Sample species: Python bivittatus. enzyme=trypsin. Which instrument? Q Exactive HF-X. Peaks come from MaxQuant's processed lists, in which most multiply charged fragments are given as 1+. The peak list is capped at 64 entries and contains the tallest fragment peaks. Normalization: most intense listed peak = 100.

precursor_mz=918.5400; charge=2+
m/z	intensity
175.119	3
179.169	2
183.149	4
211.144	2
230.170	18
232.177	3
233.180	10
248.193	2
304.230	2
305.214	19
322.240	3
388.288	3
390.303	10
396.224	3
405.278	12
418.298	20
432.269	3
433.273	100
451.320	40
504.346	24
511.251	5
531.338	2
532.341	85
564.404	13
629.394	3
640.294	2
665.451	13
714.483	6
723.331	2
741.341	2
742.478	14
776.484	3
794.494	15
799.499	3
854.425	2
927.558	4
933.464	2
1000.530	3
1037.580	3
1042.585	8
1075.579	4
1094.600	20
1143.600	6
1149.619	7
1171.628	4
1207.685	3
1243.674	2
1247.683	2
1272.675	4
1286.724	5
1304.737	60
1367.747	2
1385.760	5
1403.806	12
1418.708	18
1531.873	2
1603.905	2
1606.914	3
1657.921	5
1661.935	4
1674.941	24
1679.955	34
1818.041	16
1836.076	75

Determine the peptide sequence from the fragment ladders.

The precursor's neutral mass is 1835.065 Da, given m/z 918.5400 and charge 2+.

The y series goes from the C-terminus, and its starting value is water plus a proton (19.018):
y1 451.320: +432.302 = K(+304.21)
y2 564.404: +113.084 = L/I
y3 665.451: +101.047 = T
y4 794.494: +129.043 = E
y6 1037.580: +243.086 = maybe D + Q, or E + N, or G + W; order not shown
y7 1094.600: +57.020 = G
y8 1207.685: +113.085 = L/I
y9 1304.737: +97.052 = P
y10 1403.806: +99.069 = V
Intact peptide (MH+) less the final y ion: 432.27 = Q with the terminal +304.21

b-ion series, N-terminus onward, starting at 1.007 (a proton):
b1 433.273: +432.266 = Q with the terminal +304.21
b2 532.341: +99.068 = V
b3 629.394: +97.053 = P
b4 742.478: +113.084 = L/I
b5 799.499: +57.021 = G
b6 927.558: +128.059 = Q
b7 1042.585: +115.027 = D
b8 1171.628: +129.043 = E
b9 1272.675: +101.047 = T
b10 1385.760: +113.085 = L/I
Taking water and the last b ion from MH+ leaves 432.30 = K(+304.21)

Peptide matched to the spectrum: (+304.21)-QVPIGQDETLK(+304.21), computed mass 1835.065 Da. The ladders do not distinguish L from I.

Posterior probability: 0.99
Assignments:
ion	m/z
int PI-CO	183.149
int PI	211.144
cleaved tag	305.214
int PIGQ	396.224
a1	405.278
b1	433.273
y1	451.320
a2	504.346
int PIGQD	511.251
b2	532.341
y2	564.404
b3	629.394
int PIGQDE	640.294
y3	665.451
a4	714.483
b4	742.478
y4-H2O	776.484
y4	794.494
b5	799.499
b6	927.558
y6	1037.580
b7	1042.585
y7	1094.600
b8	1171.628
y8	1207.685
b9	1272.675
y9-H2O	1286.724
y9	1304.737
b10-H2O	1367.747
b10	1385.760
y10	1403.806
parent	1836.076